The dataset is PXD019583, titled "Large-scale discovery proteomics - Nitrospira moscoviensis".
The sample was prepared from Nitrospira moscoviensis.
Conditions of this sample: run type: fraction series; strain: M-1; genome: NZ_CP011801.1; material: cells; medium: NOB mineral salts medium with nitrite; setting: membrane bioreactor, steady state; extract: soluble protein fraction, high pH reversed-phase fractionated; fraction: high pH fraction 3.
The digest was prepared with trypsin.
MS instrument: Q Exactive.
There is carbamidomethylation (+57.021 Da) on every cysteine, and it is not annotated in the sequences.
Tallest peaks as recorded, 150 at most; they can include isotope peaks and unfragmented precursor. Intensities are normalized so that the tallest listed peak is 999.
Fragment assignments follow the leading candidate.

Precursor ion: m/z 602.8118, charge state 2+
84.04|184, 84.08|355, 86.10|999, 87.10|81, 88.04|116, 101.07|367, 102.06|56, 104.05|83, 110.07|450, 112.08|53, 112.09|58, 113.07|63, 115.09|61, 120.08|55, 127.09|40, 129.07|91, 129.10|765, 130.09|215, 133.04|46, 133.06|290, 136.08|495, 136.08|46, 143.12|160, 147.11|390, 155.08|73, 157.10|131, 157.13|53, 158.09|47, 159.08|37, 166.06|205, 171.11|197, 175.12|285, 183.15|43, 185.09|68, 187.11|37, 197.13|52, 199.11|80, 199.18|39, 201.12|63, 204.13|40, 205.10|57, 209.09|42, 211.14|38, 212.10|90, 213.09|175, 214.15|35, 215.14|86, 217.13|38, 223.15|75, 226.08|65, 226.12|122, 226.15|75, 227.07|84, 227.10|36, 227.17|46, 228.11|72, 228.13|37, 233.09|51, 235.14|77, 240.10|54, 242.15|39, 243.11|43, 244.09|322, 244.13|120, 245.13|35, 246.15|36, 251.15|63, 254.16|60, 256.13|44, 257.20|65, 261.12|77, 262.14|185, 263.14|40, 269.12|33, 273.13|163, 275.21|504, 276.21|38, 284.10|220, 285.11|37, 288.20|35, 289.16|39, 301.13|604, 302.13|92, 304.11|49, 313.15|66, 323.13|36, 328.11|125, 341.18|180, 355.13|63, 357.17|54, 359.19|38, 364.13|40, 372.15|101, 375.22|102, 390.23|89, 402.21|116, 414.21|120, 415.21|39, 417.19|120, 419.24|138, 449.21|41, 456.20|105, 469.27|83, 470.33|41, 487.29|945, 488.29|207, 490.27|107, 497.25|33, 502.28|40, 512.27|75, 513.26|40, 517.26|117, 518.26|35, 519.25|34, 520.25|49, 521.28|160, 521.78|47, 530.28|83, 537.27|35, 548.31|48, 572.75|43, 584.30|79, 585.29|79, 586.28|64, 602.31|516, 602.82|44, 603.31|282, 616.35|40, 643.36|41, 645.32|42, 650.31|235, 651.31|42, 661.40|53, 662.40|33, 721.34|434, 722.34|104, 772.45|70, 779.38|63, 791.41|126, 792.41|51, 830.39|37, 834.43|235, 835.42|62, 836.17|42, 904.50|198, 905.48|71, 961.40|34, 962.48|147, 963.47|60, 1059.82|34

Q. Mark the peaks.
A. 147.11 (y1), 262.14 (y2), 375.22 (y3), 791.41 (y7), 904.50 (y8), 521.28 (y9^2), 301.13 (b2), 414.21 (b3), 830.39 (b7), 129.10 (y1-H2O), 130.09 (y1-NH3), 244.13 (y2-H2O), 512.27 (y9-H2O^2), 497.25 (b4-H2O), 273.13 (a2), 602.82 (prec^2), 304.11 (int TSD), 417.19 (int LTSD), 84.08 (imm(K-NH3)), 86.10 (imm(L/I)), 88.04 (imm(D)), 110.07 (imm(H)), 136.08 (imm(Y)), 87.10 (imm(L/I) isotope), 245.13 (y2-H2O isotope), 263.14 (y2 isotope), 302.13 (b2 isotope), 415.21 (b3 isotope), 521.78 (y9^2 isotope)

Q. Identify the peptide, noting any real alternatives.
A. YHLTSDLLDK
Posterior probability: 0.99
Other contenders: none